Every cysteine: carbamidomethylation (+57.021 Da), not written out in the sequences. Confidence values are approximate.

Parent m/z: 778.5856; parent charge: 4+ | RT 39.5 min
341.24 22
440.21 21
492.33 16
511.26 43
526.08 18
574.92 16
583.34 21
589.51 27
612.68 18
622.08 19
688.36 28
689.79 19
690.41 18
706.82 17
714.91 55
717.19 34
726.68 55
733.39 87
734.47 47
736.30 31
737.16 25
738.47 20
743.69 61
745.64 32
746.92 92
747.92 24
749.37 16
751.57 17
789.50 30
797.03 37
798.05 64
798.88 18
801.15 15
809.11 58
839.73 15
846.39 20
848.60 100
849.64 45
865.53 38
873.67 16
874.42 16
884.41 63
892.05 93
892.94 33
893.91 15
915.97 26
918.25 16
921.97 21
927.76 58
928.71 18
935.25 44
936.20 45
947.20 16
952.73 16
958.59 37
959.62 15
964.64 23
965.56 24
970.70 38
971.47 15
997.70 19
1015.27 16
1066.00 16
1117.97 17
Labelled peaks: 440.21 y4, 511.26 y5 +A, 689.79 y12^2, 733.39 y13^2 +S, 798.05 y14^2 +E, 848.60 y15^2 +T, 892.05 y16^2 +S, 884.41 y23^3, 927.76 y24^3 +E, 970.70 y25^3 +E, 688.36 b6, 622.08 b10^2, 874.42 y8-H2O
Possible sequences:
1. SDEENLK(+8)EECSSTESTQQEHEDAPSTK(+8) (almost certain, 99%)
Chemical formula: C109[13C]12H191N31[15N]4O58S | Error: +1.8 ppm | Explained intensity: 32% | Cleavages seen: 12 of 26 | Source protein: Pleckstrin homology-like domain family B member 1 (PHLDB1, Q86UU1) | Position in protein: 682-708 | Observed mass: 3110.313 Da

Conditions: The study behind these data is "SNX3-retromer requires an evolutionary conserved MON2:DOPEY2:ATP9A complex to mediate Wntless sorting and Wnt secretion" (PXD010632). Sample organism: Homo sapiens. Sample details: strain: RPE-1; material: cell lysate; extract: GFP nanotrap immunoprecipitation; silac channels: GFP (light), GFP-SNX3 (medium), GFP-SNX12 (heavy). Enzymatic digestion was performed using trypsin. The mass spectrometer used was LTQ Orbitrap Velos, with CID as the fragmentation method. Fragment tolerance: 0.5 m/z.